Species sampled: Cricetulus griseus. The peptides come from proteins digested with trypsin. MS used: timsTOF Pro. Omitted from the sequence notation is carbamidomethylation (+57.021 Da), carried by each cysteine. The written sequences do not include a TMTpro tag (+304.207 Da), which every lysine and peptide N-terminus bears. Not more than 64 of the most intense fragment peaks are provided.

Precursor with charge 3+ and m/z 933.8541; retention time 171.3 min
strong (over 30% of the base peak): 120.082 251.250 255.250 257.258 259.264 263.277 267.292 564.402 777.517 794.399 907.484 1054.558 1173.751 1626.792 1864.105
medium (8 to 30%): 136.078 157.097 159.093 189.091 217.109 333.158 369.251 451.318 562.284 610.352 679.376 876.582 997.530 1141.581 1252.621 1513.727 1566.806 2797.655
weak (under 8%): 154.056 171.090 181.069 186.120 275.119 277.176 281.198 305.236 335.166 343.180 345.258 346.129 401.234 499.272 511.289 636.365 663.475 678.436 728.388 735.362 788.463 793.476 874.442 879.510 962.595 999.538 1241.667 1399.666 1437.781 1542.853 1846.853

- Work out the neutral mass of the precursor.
  Using (m/z − 1.00728) × 3, the mass is 2798.540 Da.

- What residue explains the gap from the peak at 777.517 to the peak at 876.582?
  The match is valine (V): gap 99.065, residue mass 99.068.

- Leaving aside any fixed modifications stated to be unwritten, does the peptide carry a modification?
  No modification to report.

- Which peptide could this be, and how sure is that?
  MGSVDLFSEENIPSLVNVLK
Probability: 99%

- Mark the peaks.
    120.08 F immonium
  451.32 y1
  511.29 internal-PSLVN
  564.40 y2
  610.35 internal-PSLVNV
  663.48 y3
  679.38 b4
  777.52 y4
  794.40 b5
  876.58 y5
  907.48 b6
  1054.56 b7
  1141.58 b8
  1173.75 y8
  1252.62 b9-H2O
  1399.67 b10
  1513.73 b11
  1626.79 b12